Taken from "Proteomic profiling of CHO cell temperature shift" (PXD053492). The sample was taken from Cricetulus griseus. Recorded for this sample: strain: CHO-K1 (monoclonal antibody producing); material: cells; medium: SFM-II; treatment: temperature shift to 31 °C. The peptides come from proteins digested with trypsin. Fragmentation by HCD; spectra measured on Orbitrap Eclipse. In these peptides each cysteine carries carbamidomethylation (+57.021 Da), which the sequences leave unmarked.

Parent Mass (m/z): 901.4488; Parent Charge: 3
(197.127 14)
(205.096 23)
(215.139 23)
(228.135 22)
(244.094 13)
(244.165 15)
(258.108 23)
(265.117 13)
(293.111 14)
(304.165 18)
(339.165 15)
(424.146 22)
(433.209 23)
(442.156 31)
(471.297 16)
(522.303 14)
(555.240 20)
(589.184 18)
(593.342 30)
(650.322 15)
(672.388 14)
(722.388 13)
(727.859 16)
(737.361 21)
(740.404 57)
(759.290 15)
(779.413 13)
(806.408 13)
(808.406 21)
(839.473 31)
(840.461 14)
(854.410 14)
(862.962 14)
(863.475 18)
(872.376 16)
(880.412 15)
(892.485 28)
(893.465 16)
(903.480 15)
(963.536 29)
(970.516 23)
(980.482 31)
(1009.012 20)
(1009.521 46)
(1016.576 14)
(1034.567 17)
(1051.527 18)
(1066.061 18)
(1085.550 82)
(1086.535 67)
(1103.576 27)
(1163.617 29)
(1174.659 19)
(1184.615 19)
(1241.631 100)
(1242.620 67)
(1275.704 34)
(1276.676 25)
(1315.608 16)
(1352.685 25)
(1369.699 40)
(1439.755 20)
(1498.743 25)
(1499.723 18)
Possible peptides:
#1 EDNTLLYEITAYLEAAGIHNPLNK (prob. 0.90)
Modifications: none | Formula: C121H188N30O40 | Calculated monoisotopic mass: 2701.3599 Da | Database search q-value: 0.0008 | Order not fixed by the main ion series: E1-L6, Y7-E8, T10-A11, G17-I18, H19-N20, P21-K24
Fragment annotation:
(197.127 14) <unknown>
(205.096 23) <unknown>
(215.139 23) <unknown>
(228.135 22) <unknown>
(244.094 13) <unknown>
(244.165 15) <unknown>
(258.108 23) <unknown>
(265.117 13) <unknown>
(293.111 14) <unknown>
(304.165 18) <unknown>
(339.165 15) <unknown>
(424.146 22) <unknown>
(433.209 23) <unknown>
(442.156 31) <b4-H2O>
(471.297 16) <y4>
(522.303 14) <unknown>
(555.240 20) <b5-H2O>
(589.184 18) <unknown>
(593.342 30) <unknown>
(650.322 15) <unknown>
(672.388 14) <unknown>
(722.388 13) <y6>
(727.859 16) <unknown>
(737.361 21) <unknown>
(740.404 57) <unknown>
(759.290 15) <unknown>
(779.413 13) <unknown>
(806.408 13) <y15++>
(808.406 21) <unknown>
(839.473 31) <unknown>
(840.461 14) <unknown>
(854.410 14) <unknown>
(862.962 14) <y16++>
(863.475 18) <unknown>
(872.376 16) <unknown>
(880.412 15) <unknown>
(892.485 28) <y8>
(893.465 16) <unknown>
(903.480 15) <unknown>
(963.536 29) <y9>
(970.516 23) <unknown>
(980.482 31) <unknown>
(1009.012 20) <y18++>
(1009.521 46) <y18++ M+1>
(1016.576 14) <unknown>
(1034.567 17) <y10>
(1051.527 18) <unknown>
(1066.061 18) <unknown>
(1085.550 82) <unknown>
(1086.535 67) <unknown>
(1103.576 27) <unknown>
(1163.617 29) <y11>
(1174.659 19) <unknown>
(1184.615 19) <unknown>
(1241.631 100) <unknown>
(1242.620 67) <unknown>
(1275.704 34) <unknown>
(1276.676 25) <y12>
(1315.608 16) <unknown>
(1352.685 25) <unknown>
(1369.699 40) <unknown>
(1439.755 20) <y13>
(1498.743 25) <unknown>
(1499.723 18) <unknown>
Likely co-fragmented peptide: FGVEQGVDMVFASFIR, charge 2, m/z 901.45; its peaks: b2 at 205.096; b3 at 304.165; y4 at 522.303; y6 at 740.404; y7 at 839.473; y8 at 970.516; y11 at 1241.631